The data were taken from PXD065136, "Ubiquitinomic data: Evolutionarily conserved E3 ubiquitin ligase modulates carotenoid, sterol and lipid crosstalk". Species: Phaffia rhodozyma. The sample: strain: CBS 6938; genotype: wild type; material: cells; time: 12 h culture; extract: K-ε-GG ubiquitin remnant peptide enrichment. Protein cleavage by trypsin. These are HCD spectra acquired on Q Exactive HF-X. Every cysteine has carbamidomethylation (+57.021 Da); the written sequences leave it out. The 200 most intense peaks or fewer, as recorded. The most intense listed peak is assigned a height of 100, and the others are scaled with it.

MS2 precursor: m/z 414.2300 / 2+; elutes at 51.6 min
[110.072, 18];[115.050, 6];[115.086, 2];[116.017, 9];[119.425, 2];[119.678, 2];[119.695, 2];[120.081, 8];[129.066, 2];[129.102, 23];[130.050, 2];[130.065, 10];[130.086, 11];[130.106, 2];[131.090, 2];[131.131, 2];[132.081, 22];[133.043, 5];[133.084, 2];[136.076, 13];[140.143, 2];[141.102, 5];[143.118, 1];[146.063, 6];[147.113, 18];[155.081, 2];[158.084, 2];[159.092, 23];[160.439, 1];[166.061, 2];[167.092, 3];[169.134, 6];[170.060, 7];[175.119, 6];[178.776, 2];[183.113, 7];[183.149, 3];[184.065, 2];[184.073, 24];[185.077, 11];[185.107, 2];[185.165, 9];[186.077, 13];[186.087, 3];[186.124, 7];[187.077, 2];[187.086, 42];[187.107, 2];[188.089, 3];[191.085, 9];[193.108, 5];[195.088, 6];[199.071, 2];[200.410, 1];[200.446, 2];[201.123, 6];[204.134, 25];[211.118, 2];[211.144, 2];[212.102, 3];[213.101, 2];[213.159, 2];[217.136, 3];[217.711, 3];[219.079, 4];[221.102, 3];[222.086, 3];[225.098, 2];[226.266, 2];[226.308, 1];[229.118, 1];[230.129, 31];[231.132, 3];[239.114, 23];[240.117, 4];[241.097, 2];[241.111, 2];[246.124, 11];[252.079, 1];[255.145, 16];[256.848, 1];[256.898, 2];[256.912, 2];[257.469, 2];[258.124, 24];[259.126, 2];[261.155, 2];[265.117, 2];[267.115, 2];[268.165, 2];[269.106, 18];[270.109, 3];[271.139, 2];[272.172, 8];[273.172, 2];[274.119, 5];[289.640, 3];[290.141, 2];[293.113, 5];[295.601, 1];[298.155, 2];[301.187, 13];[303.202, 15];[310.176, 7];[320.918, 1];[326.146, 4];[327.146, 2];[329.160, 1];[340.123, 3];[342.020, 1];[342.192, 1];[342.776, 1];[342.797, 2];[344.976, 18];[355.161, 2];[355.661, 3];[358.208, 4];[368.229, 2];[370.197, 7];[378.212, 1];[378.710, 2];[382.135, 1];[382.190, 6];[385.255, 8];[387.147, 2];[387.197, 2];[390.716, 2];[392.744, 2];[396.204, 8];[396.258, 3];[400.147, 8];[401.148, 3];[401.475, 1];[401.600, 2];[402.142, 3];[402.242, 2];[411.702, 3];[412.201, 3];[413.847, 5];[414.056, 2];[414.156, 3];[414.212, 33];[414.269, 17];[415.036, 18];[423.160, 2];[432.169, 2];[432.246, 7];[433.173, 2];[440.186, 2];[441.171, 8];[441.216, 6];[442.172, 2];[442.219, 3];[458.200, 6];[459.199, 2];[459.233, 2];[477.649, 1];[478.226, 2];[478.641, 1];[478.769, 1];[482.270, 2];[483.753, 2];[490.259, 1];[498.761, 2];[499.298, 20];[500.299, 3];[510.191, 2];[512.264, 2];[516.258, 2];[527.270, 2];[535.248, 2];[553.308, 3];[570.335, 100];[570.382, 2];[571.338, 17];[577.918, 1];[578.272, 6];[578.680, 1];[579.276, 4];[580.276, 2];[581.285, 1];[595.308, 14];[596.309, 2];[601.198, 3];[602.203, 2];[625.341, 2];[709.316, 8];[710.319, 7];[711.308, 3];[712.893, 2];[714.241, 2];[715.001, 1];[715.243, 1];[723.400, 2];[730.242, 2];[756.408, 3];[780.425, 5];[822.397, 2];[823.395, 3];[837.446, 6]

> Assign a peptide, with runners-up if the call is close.
AWANLPR
Conf.: confident

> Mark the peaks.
[(175.119, "y1"), (272.172, "y2"), (385.255, "y3"), (499.298, "y4"), (570.335, "y5"), (756.408, "y6"), (378.710, "y6^2"), (258.124, "b2"), (329.160, "b3"), (255.145, "y2-17"), (368.229, "y3-17"), (482.270, "y4-17"), (553.308, "y5-17"), (370.197, "y6-17^2"), (230.129, "a2"), (159.092, "imm(W)"), (231.132, "a2 iso1"), (259.126, "b2 iso1"), (273.172, "y2 iso1"), (500.299, "y4 iso1"), (571.338, "y5 iso1")]

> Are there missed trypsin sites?
Count: 0.

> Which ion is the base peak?
That's y5 at m/z 570.335, in other words the last 5 residues (ANLPR), charge 1+.

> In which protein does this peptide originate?
thioredoxin-dependent peroxiredoxin (A0A0F7SJB4), residues 140 to 146 (other genes whose proteins hold it: 3).